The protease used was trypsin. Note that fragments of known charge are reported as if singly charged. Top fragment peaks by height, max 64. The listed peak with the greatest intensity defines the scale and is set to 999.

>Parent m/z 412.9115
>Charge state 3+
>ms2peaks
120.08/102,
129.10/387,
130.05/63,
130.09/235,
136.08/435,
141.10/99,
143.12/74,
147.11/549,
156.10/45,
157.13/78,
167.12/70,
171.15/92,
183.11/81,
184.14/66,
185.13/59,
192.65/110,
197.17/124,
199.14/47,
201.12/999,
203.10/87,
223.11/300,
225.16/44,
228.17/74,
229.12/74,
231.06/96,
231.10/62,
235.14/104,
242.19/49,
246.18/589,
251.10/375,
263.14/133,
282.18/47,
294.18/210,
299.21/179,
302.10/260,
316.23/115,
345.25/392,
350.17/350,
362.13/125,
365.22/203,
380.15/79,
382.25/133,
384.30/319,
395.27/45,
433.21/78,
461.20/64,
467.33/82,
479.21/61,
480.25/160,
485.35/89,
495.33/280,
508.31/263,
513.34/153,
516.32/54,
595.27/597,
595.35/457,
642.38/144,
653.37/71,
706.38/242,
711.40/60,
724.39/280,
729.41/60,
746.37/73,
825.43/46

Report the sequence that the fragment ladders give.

The precursor ion at m/z 412.9115 carries charge 3+, so its neutral mass is 1235.713 Da.

The y series goes from the C-terminus, and its starting value is water plus a proton (19.018):
y1 147.11: +128.09 = K
y2 246.18: +99.07 = V
y3 345.25: +99.07 = V
y4 508.31: +163.06 = Y
y5 595.35: +87.04 = S
y6 724.39: +129.04 = E
y7 825.43: +101.04 = T
Going from the last y ion to the whole peptide (MH+): 411.29 = an unread stretch

Reading from the N-terminal end, the b series starts at a proton (1.007):
b2 242.19: +241.18 = maybe K + L/I; order not shown
b3 299.21: +57.02 = G
b5 513.34: +214.13 = maybe L/I + T; order not shown
b6 642.38: +129.04 = E
b7 729.41: +87.03 = S

The complement of y 825.43 lies 113.09 from b 299.21: L/I

Combined: [gap 241.18]GLTESYVVK. These steps give only the mass of each gap. Read L as L or I.

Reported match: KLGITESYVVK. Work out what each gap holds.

241.18 = KL (calculated 241.179)
Whole peptide: calculated 1235.713 Da, measured 1235.713.

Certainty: high
Peak identities: 147.11 [y1], 246.18 [y2], 345.25 [y3], 508.31 [y4], 595.35 [y5], 724.39 [y6], 825.43 [y7], 242.19 [b2], 299.21 [b3], 513.34 [b5], 642.38 [b6], 729.41 [b7], 129.10 [y1-H2O], 130.09 [y1-NH3], 228.17 [y2-H2O], 706.38 [y6-H2O], 225.16 [b2-NH3], 282.18 [b3-NH3], 141.10 [b3-H2O^2+], 395.27 [b4-NH3], 495.33 [b5-H2O], 711.40 [b7-H2O], 485.35 [a5], 171.15 [VV-CO internal], 199.14 [VV internal], 203.10 [TE-CO internal], 223.11 [SY-CO internal], 231.10 [TE internal], 235.14 [YV-CO internal], 251.10 [SY internal], 263.14 [YV internal], 350.17 [SYV internal], 362.13 [ESY-H2O internal], 380.15 [ESY internal], 479.21 [ESYV internal], 136.08 [imm(Y)]